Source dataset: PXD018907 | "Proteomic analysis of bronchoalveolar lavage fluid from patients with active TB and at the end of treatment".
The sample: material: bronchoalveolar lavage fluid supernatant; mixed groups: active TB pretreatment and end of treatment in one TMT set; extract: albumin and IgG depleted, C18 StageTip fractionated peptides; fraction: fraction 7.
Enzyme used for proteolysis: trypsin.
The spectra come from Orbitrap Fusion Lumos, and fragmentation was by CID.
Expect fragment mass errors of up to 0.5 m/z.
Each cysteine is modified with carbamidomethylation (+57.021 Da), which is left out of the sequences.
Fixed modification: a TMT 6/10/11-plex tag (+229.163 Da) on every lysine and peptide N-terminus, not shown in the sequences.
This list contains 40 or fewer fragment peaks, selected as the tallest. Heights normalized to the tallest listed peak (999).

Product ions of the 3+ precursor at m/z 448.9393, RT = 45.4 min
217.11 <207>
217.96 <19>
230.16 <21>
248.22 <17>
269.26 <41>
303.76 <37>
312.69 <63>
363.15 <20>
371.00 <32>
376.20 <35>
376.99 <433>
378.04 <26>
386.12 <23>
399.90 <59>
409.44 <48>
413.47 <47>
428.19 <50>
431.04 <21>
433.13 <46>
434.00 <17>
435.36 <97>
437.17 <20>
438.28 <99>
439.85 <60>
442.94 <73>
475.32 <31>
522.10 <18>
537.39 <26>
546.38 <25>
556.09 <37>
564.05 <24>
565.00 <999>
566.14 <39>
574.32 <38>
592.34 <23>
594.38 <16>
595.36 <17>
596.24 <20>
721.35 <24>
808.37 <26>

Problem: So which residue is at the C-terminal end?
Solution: T (threonine).

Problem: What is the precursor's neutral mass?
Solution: The neutral mass is 1343.796 Da, from (m/z − 1.00728) × 3.

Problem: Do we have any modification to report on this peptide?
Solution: No modification to report.

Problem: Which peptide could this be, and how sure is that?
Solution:
1. AHVSFKPT - 98%

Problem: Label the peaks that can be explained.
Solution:
217.11,y2
574.32,y3
721.35,y4
808.37,y5
438.28,b2
537.39,b3
269.26,b3^2
312.69,b4^2
565.00,b6^2
376.99,b6^3

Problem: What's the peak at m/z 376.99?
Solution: The ion at m/z 376.99 is b6^3, corresponding to the first 6 residues (AHVSFK), charge 3+.

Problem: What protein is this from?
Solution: Inter-alpha-trypsin inhibitor heavy chain H2 (ITIH2, P19823), residues 247 to 254.

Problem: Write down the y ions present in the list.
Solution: y2, y3, y4 and y5.